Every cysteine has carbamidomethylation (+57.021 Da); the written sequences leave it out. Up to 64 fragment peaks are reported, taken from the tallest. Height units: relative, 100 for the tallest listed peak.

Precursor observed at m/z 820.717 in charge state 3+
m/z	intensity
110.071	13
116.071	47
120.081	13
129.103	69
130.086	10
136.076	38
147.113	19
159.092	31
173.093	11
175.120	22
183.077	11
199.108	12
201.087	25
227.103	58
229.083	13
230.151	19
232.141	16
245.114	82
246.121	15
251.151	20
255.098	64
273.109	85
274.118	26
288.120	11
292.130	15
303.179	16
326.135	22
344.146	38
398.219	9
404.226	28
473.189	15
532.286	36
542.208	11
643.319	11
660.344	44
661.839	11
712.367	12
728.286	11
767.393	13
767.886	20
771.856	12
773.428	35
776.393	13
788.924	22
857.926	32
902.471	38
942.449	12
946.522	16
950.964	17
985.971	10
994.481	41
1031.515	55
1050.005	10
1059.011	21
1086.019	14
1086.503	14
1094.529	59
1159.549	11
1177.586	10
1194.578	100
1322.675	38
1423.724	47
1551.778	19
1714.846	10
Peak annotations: y1 +R (175.120); y2 +G (232.141); y3 +A (303.179); y4 +T (404.226); y5 +Q (532.286); y6 +Q (660.344); y7 +L (773.428); y8 +E (902.471); y9 +E (1031.515); y10 +Y (1194.578); y11 +K (1322.675); y11++ (661.839); y12 +T (1423.724); y12++ (712.367); y13 +Q (1551.778); y13++ (776.393); y14 +Y (1714.846); y14++ (857.926); y15++ +W (950.964); y16++ +S (994.481); y17++ +E (1059.011); y18++ +A (1094.529); b2 +(ac)-TE (273.109); b3 +A (344.146); b4 +E (473.189); y6-NH3 (643.319); y13-H2O++ (767.393); y13-NH3++ (767.886); y15-NH3++ (942.449); y16-NH3++ (985.971); y17-H2O++ (1050.005); b2-H2O (255.098); b3-H2O (326.135); b5-H2O (542.208); b6-H2O (728.286); a1 (116.071); a2 (245.114); internal-TA (173.093); internal-EA-H2O (183.077); internal-EA (201.087); internal-TK (230.151); internal-SW (274.118); internal-AES (288.120); internal-YQ (292.130); Imm-Y (136.076); Imm-W (159.092)
Candidate sequences:
  (ac)-TEAESWYQTKYEELQQTAGR	0.65
Observed mass: 2459.129 Da

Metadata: In terms of species, the sample is from Homo sapiens. Peptides were produced with trypsin as the protease. Instrument = Q Exactive HF.